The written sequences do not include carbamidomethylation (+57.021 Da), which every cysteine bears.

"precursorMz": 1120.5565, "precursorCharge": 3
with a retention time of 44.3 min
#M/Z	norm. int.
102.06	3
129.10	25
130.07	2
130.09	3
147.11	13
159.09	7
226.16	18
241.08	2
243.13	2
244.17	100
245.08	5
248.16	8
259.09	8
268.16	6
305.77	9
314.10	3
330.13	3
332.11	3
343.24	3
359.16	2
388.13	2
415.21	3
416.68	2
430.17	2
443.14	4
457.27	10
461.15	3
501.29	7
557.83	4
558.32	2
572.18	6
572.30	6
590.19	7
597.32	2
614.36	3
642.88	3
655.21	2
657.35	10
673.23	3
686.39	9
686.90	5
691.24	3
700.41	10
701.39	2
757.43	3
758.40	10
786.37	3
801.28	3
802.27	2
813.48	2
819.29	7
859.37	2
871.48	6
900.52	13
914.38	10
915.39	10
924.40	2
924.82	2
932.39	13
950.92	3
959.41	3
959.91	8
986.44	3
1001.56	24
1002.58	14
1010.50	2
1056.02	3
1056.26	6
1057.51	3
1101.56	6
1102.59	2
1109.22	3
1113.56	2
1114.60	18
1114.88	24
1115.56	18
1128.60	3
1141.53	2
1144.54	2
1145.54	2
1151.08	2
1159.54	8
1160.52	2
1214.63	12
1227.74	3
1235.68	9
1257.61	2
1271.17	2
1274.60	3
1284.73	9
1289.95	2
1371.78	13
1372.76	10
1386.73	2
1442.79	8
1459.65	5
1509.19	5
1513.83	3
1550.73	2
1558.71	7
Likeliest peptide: ESDEETQIKVNWEEEAASGLLTSLKDNVPK (firm)
Formula: C144H231N37O55
Monoisotopic mass: 3358.6416 Da
Error: +1.8 ppm
Share of listed intensity explained: 70%
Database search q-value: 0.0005
Protein match: Apolipoprotein B-100 (APOB, P04114)
Position in protein: 4047-4076
Protein's organism: Homo sapiens
Order not fixed by the main ion series: E1-D3, K9-V10, N11-W12
Fragment assignments:
147.11: y1
244.17: y2
343.24: y3
457.27: y4
572.30: y5
700.41: y6
813.48: y7
900.52: y8
1001.56: y9
501.29: y9^2+
557.83: y10^2+
1227.74: y11
614.36: y11^2+
1284.73: y12
642.88: y12^2+
1371.78: y13
686.39: y13^2+
1442.79: y14
1513.83: y15
757.43: y15^2+
1214.63: y22^2+
1271.17: y23^2+
332.11: b3
461.15: b4
590.19: b5
691.24: b6
819.29: b7
932.39: b8
1159.54: b10
1459.65: b12
859.37: b14^2+
959.41: b16^2+
1509.19: b27^2+
1558.71: b28^2+
129.10: y1-H2O
130.09: y1-NH3
226.16: y2-H2O
314.10: b3-H2O
443.14: b4-H2O
572.18: b5-H2O
673.23: b6-H2O
801.28: b7-H2O
802.27: b7-NH3
914.38: b8-H2O
1141.53: b10-H2O
915.39: b15-NH3^2+
950.92: b16-NH3^2+
986.44: b17-NH3^2+
102.06: a1
1114.88: prec-NH3^3+
241.08: int EE-H2O
245.08: int DE
259.09: int EE
330.13: int EEA
359.16: int ETQ
388.13: int EEE
430.17: int NWE
159.09: W immonium

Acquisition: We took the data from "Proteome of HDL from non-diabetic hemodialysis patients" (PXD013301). The sample was taken from Homo sapiens. Protease: trypsin. The measurements were made on Q Exactive.